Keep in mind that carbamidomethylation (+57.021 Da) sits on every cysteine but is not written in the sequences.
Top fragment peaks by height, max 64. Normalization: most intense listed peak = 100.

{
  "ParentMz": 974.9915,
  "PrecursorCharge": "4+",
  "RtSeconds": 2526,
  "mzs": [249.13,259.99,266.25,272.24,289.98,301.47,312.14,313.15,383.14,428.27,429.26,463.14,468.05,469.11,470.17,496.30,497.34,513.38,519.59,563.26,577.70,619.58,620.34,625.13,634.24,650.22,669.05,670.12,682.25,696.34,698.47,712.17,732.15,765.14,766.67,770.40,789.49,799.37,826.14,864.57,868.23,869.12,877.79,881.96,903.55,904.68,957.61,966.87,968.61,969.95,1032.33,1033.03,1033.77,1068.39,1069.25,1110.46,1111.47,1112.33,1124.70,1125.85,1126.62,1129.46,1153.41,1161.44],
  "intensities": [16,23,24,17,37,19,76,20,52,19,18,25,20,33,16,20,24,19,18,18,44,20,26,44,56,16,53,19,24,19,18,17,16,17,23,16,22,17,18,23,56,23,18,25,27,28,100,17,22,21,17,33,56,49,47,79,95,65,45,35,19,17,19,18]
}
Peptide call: LTHKGEVVCELPVDALAEEAPVYHKPSQ[+0.9840]EPAYYR - likely, 70%; alternatively LTHKGEVVCELPVDALAEEAPVYHKPSQEPAYYR at M+1 - unlikely, 15%
Protein match: Phosphoribosylformylglycinamidine synthase subunit PurL (purL, P12042); Location: 359-392; Neutral mass: 3895.937 Da
Peak annotations under the best match: 1111.47 = y9, 1112.33 = y9 isotope, 634.24 = b11^2, 669.05 = y5, 383.14 = b7^2, 1068.39 = y18^2, 577.70 = b10^2, 1033.03 = y17^2, 620.34 = y10^2, 864.57 = b8, 789.49 = b14^2, 968.61 = y16^2, 670.12 = y5 isotope, 1153.41 = b10, 770.40 = y12^2, 732.15 = b13^2

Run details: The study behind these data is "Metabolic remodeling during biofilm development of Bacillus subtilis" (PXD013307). The specimen is from Bacillus subtilis subsp. subtilis NCIB 3610 = ATCC 6051 = DSM 10. Sample details: strain: NCIB 3610; material: pellicle biofilm cells; time: 32 h. Digest: trypsin. Precursor fragmentation: HCD. Fragments were measured at unit resolution, so match them within 0.5 m/z.